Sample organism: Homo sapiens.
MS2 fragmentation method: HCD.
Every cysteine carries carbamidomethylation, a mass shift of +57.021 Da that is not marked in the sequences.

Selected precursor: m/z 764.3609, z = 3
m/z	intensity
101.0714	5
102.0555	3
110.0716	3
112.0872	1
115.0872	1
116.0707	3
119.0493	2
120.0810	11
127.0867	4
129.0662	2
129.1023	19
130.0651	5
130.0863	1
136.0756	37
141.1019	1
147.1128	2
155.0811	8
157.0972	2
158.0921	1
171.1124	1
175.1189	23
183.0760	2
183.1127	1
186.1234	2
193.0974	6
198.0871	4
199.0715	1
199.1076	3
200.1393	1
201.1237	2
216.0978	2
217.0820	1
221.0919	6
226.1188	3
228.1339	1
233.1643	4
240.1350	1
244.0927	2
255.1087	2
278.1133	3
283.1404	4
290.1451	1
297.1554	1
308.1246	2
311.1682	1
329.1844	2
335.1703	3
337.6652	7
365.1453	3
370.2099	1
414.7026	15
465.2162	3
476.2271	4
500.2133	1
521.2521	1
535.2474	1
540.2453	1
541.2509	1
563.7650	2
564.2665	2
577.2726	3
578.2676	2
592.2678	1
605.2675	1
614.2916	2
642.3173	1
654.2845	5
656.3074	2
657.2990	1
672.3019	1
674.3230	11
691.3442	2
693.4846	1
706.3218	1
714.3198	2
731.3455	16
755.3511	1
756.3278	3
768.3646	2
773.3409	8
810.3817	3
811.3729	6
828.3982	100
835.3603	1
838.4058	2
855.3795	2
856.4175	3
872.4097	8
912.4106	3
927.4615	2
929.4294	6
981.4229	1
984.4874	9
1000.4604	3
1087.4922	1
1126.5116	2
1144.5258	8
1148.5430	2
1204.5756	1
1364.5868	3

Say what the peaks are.
y1 175.1189, y2 290.1451, y3 476.2271, y4 577.2726, y5 674.3230, y5 2+ 337.6652, y6 731.3455, y7 828.3982, y7 2+ 414.7026, y8 927.4615, y9 984.4874, y11 1204.5756, b2 200.1393, b3 329.1844, b7 773.3409, b8 872.4097, b9 929.4294, b9 2+ 465.2162, b10 1000.4604, b11 1087.4922, b12 1144.5258, b14 1364.5868, y1-NH3 158.0921, y5-H2O 656.3074, y5-NH3 657.2990, y6-NH3 714.3198, y7-H2O 810.3817, y7-NH3 811.3729, b2-NH3 183.1127, b3-H2O 311.1682, b5-NH3 540.2453, b8-NH3 855.3795, b9-NH3 912.4106, b11-H2O 2+ 535.2474, b12-H2O 1126.5116, b12-H2O 2+ 563.7650, int. GA-CO 101.0714, int. PG-CO 127.0867, int. GA 129.0662, int. VG-CO 129.1023, int. PG 155.0811, int. VG 157.0972, int. PT-CO 171.1124, int. GY-CO 193.0974, int. GAS-H2O 198.0871, int. SE-H2O 199.0715, int. PT 199.1076, int. GAS 216.0978, int. SE 217.0820, int. GY 221.0919, int. VGA 228.1339, int. EN 244.0927, int. GYG 278.1133, int. SGY 308.1246, int. SGYG 365.1453, int. PTWD 500.2133, int. PGPTWD 654.2845, imm. E 102.0555, imm. R-NH3 112.0872, imm. Y 136.0756, b12-H2O 2+ 13C 564.2665

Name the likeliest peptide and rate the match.
KAENNSEVGASGYGVPGPTWDR - 99%

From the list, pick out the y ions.
y1, y2, y3, y4, y5, y6, y7, y8, y9 and y11.

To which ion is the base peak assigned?
That's y7 at m/z 828.3982, in other words the last 7 residues (PGPTWDR), charge 1+.

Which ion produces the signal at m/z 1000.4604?
m/z 1000.4604 is labelled b10, which refers to the first 10 residues (KAENNSEVGA), charge 1+.

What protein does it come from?
ATP-dependent RNA helicase A (DHX9, Q08211), residues 120 to 141.